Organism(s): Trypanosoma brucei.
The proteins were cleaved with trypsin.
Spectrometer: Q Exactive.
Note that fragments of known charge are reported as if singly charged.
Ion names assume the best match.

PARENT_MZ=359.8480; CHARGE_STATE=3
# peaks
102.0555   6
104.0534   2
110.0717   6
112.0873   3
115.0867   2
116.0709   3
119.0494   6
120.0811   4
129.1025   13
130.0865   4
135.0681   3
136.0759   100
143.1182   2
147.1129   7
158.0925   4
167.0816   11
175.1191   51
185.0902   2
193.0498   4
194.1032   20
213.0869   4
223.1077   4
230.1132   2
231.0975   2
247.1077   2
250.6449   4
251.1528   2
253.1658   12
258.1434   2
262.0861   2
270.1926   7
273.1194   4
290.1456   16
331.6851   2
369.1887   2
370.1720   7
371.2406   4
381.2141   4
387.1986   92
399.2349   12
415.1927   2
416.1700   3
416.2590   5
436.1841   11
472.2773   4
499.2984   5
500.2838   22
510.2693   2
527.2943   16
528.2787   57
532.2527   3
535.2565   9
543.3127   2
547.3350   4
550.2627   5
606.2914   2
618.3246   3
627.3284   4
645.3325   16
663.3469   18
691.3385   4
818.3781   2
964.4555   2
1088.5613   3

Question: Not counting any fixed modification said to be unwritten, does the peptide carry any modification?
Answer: The answer is yes: deamidation on Q4.

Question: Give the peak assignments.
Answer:
  175.1191 y1
  290.1456 y2
  387.1986 y3
  194.1032 y3(2+)
  550.2627 y4
  964.4555 y7
  270.1926 b2
  399.2349 b3
  528.2787 b4
  691.3385 b5
  158.0925 y1-NH3
  273.1194 y2-NH3
  369.1887 y3-H2O
  370.1720 y3-NH3
  532.2527 y4-H2O
  253.1658 b2-NH3
  510.2693 b4-H2O
  371.2406 a3
  500.2838 a4
  663.3469 a5
  185.0902 PD-CO internal
  213.0869 PD internal
  415.1927 REQ(deam) internal
  102.0555 E immonium
  112.0873 R-NH3 immonium
  136.0759 Y immonium

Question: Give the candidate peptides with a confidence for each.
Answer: LREQ(deam)YPDR - very high

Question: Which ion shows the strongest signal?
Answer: m/z 136.0759 is due to Y immonium, that is, the immonium ion of tyrosine.

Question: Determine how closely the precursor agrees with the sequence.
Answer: The theoretical value, m/z 359.8490, yields a relative error of -2.7 ppm.

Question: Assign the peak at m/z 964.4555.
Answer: mz=964.4555; ion=y7; description=the last 7 residues (REQYPDR), charge 1+

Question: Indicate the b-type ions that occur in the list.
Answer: b2, b3, b4 and b5.